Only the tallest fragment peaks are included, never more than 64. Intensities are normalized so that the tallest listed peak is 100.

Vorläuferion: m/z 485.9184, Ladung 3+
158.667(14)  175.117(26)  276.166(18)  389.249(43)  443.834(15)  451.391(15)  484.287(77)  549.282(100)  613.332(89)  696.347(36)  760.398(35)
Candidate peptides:
* RVIDEFFC[+57.0215]LTR (confidence 0.99)
Modifications: carbamidomethylation on C8 | Molecular formula: C65H102N18O18S | Matched intensity: 90% | From protein: PIN domain-containing protein (smg-6, Q9BL68) | Order not shown by the fragments: R1-D4
Ion assignments:
175.12	y_1
276.17	y_2
389.25	y_3
549.28	y_4
696.35	y_5
484.29	b_4
613.33	b_5
760.40	b_6

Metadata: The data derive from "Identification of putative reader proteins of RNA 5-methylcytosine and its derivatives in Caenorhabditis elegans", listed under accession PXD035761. organism=Caenorhabditis elegans. Sample details: material: whole worm lysate, RNA bait pulldown; time: gravid adult; medium: NGM plates with E. coli HB101. Peptides were generated by digestion with trypsin. Spectra from Q Exactive. Where isotope peaks gave a fragment's charge, it was converted to its singly charged m/z.